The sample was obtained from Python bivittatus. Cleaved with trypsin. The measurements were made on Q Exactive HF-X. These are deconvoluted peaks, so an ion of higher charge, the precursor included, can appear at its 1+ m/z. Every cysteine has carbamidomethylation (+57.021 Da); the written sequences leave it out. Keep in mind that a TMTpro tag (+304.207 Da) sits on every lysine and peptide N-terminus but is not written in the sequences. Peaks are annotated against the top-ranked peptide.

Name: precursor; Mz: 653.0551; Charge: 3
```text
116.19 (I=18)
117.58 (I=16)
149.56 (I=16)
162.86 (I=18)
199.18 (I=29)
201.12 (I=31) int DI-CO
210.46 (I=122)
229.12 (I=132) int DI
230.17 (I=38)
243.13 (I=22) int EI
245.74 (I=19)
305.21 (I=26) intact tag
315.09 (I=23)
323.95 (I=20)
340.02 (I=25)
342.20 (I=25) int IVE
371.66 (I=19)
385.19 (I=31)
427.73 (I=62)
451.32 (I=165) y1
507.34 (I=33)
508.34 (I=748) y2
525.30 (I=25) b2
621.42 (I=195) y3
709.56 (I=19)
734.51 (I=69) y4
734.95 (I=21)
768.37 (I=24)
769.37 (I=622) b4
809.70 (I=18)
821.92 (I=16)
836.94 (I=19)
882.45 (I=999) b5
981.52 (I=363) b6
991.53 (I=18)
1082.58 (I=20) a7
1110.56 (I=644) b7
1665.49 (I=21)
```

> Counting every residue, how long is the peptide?
The peptide is 12 residues long.

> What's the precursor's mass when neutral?
1956.143 Da. Working: subtract the proton mass 1.00728 from the m/z, then multiply by 3.

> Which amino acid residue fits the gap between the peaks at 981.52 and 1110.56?
A residue mass of 129.04, that of glutamate (E), matches the observed gap of 129.04.

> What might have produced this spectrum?
GYEDIVEILLGK
Confidence in the match: 0.99
Lower-ranked matches: none

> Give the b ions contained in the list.
b2, b4, b5, b6 and b7.

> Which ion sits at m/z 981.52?
At m/z 981.52: b6, corresponding to the first 6 residues (GYEDIV), charge 1+.

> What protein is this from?
Osteoclast-stimulating factor 1 (OSTF1, A0A9F2R1A0), residues 151 to 162.

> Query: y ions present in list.
y1, y2, y3 and y4.